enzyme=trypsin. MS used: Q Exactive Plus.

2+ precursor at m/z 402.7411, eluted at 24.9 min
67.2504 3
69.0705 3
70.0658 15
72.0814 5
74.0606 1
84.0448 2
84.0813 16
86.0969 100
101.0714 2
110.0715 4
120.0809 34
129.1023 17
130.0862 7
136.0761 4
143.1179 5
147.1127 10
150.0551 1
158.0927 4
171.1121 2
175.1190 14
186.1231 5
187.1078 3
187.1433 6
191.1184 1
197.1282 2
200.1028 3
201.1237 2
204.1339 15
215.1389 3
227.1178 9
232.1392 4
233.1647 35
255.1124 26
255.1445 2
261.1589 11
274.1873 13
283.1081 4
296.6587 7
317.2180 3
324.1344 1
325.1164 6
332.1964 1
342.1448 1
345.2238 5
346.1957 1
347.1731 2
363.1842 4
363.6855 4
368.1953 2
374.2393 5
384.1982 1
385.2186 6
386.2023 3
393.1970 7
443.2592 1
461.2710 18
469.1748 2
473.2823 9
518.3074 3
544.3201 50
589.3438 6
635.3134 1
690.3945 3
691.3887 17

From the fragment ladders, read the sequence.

The precursor appears at m/z 402.7411 with charge 2+; its neutral mass is 803.468 Da.

The y series is read from the C-terminus and starts from water plus a proton (19.018):
y1 175.1190: +156.1012 = R
y2 232.1392: +57.0202 = G
y3 345.2238: +113.0846 = L/I
y4 473.2823: +128.0585 = Q
y5 544.3201: +71.0378 = A
y6 691.3887: +147.0686 = F
Gap from the last y ion to MH+: 113.09 = L/I

In the b series, reading runs from the N-terminus and begins at a proton (1.007):
b2 261.1589: +260.1516 = a gap, perhaps F + L/I
b3 332.1964: +71.0375 = A

Match: IFAQLGR, calculated mass 803.465 Da. The masses do not tell L from I, so that choice is not read from the ladders.

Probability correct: 0.99
Fragment annotation: 84.04 is immonium Q-NH3, 86.10 is immonium L/I, 101.07 is immonium Q, 120.08 is immonium F, 143.12 is internal LG-CO, 158.09 is y1-NH3, 171.11 is internal LG, 175.12 is y1, 200.10 is internal AQ, 232.14 is y2, 233.16 is a2, 261.16 is b2, 332.20 is b3, 345.22 is y3, 346.20 is y6++, 347.17 is internal FAQ, 473.28 is y4, 544.32 is y5, 691.39 is y6